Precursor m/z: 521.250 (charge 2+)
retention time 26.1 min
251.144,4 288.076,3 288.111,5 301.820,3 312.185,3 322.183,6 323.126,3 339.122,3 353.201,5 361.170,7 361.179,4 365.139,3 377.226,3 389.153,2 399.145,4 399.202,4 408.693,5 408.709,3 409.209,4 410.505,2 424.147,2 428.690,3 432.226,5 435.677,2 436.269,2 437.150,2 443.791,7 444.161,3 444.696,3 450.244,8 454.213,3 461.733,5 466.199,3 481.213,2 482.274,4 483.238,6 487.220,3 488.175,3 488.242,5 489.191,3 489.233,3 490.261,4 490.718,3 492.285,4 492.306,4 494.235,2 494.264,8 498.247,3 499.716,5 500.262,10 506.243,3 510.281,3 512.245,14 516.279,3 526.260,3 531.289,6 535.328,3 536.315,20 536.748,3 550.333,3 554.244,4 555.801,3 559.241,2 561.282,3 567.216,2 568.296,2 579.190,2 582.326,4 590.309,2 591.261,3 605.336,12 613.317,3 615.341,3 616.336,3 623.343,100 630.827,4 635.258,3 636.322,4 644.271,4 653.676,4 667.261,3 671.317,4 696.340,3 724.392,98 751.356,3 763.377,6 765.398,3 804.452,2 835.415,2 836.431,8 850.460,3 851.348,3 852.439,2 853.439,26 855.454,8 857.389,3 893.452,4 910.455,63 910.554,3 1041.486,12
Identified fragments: y5++ = 312.185 | y2+ = 322.183 | b5-H2O+ = 488.175 | precursor-H2O++ = 512.245 | y4+ = 536.315 | y5-H2O+ = 605.336 | y5+ = 623.343 | y6+ = 724.392 | y7-H2O+ = 835.415 | y7+ = 853.439 | y8+ = 910.455
Peptide candidates:
1. MGETSTLFR 0.99
Molecular formula: C44H72N12O15S | Theoretical neutral mass: 1040.4961 Da | Cleavages seen: 6 of 8 | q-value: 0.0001

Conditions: Protein cleavage by trypsin.